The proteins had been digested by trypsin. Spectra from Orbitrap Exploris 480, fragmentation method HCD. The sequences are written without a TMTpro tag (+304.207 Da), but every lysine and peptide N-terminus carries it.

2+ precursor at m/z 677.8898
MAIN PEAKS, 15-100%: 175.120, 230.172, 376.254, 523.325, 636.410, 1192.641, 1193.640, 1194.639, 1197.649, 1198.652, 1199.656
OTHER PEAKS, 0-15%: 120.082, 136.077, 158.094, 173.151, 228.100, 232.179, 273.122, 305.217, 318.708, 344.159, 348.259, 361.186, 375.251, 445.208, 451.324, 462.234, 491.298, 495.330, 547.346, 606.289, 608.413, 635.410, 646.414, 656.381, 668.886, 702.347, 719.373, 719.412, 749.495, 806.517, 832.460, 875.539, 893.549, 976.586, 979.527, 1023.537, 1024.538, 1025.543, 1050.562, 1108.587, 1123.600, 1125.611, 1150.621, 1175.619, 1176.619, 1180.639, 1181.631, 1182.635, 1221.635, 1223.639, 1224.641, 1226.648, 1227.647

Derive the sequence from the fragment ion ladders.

From precursor m/z 677.8898 and charge 2+, the neutral mass comes to 1353.765 Da.

From the C-terminus, the y series, with water plus one proton (19.018) as its origin:
y1 175.120: +156.102 = R
y? 361.186: +186.066 = a gap that may be W, or A + D, or E + G (this step gives no order)
y? 462.234: +101.048 = T
y? 606.289: +144.055 = a gap that may be G + S (this step gives no order)
y? 719.373: +113.084 = L/I
y? 832.460: +113.087 = L/I
y? 979.527: +147.067 = F
What remains between the final y ion and the whole peptide (MH+)? 375.25 = A with the terminal +304.21

b series from the N-terminal end, starting value H+ (1.007):
b1 376.254: +375.247 = A with the terminal +304.21
b2 523.325: +147.071 = F
b3 636.410: +113.085 = L/I
b4 749.495: +113.085 = L/I
b5 806.517: +57.022 = G
b6 893.549: +87.032 = S

Partial sequence: AFLLGST[gap 186.066]R. Leu and Ile weigh the same, so both are written L.

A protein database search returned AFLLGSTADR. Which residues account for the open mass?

186.066 Da is AD, whose residues add up to 186.064.
The whole peptide comes to 1353.758 Da, against 1353.765 measured.

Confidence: 99%
Matched peaks: y1 at 175.120; y3 at 361.186; y4 at 462.234; y6 at 606.289; y7 at 719.373; y8 at 832.460; y9 at 979.527; b1 at 376.254; b2 at 523.325; b3 at 636.410; b4 at 749.495; b5 at 806.517; b6 at 893.549; y1-NH3 at 158.094; y2-NH3 at 273.122; y3-NH3 at 344.159; y4-NH3 at 445.208; y7-NH3 at 702.347; b6-H2O at 875.539; b7-H2O at 976.586; a1 at 348.259; a2 at 495.330; a3 at 608.413; parent-H2O++ at 668.886; imm. F at 120.082; whole tag at 305.217